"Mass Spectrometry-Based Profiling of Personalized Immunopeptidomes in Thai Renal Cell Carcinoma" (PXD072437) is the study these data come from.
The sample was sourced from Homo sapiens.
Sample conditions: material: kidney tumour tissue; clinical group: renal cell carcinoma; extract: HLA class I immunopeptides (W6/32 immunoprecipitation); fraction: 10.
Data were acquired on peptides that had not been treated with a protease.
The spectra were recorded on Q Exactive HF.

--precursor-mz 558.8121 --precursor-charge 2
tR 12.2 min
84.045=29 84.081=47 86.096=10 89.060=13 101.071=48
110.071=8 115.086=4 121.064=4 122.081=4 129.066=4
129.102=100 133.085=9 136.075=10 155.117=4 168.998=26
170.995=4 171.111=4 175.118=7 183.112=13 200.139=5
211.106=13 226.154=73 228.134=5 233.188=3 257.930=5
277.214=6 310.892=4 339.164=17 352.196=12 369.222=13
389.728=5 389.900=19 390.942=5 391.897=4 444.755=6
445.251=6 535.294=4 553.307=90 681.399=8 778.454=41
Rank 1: [-17.0265]-QVQPKPSPPR
Confidence: firm, 99%
Molecular formula: C50H81N15O14
Source protein: Protein CASC3 (CASC3, O15234)
Residues: 673-682
Taxon: Homo sapiens
Measured neutral mass: 1115.610 Da
Identified fragments:
553.307 → y5
101.071 → Q immonium
84.081 → K-NH3 immonium
778.454 → y7
84.045 → a1
339.164 → b3
183.112 → a2
369.222 → y3
211.106 → b2
352.196 → y3-NH3
681.399 → y6
175.118 → y1
444.755 → y8-H2O^2+
389.728 → y7^2+
535.294 → y5-H2O